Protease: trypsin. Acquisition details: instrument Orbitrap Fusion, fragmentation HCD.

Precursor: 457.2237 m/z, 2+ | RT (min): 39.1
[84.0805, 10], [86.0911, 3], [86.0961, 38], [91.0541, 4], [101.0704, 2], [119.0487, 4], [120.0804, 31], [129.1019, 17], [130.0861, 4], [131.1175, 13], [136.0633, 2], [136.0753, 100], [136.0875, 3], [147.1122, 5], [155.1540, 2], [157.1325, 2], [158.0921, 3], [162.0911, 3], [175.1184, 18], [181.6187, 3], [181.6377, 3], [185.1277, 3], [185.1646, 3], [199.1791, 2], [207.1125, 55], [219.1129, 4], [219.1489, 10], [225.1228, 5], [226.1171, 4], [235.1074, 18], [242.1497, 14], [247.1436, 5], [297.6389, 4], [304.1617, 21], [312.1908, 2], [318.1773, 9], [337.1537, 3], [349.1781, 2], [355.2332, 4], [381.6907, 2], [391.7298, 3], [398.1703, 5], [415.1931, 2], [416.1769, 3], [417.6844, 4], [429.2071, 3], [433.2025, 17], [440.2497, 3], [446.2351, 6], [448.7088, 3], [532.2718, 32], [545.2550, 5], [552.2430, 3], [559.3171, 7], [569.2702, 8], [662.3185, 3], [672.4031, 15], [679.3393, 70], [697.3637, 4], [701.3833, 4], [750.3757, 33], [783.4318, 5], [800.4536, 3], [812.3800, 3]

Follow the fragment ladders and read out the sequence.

The precursor's neutral mass is 912.433 Da, given m/z 457.2237 and charge 2+.

y series (read from the C-terminus; start 19.018, water plus a proton):
y1 175.1184: +156.1006 = R
y2 304.1617: +129.0433 = E
y3 433.2025: +129.0408 = E
y4 532.2718: +99.0693 = V
y5 679.3393: +147.0675 = F
y6 750.3757: +71.0364 = A
From: last y ion; to: whole peptide (MH+); difference: 163.06 = Y

The matched sequence, YAFVEER, has a theoretical mass of 912.434 Da.

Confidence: high, 99%
Peak labels: imm. F = 120.0804, imm. Y = 136.0753, y1-17 = 158.0921, y1 = 175.1184, a2 = 207.1125, internal AF = 219.1129, internal FV-28 = 219.1489, b2 = 235.1074, internal FV = 247.1436, y2 = 304.1617, y3-18 = 415.1931, y3-17 = 416.1769, y3 = 433.2025, precursor-17^2 = 448.7088, y4 = 532.2718, y5-17 = 662.3185, y5 = 679.3393, y6 = 750.3757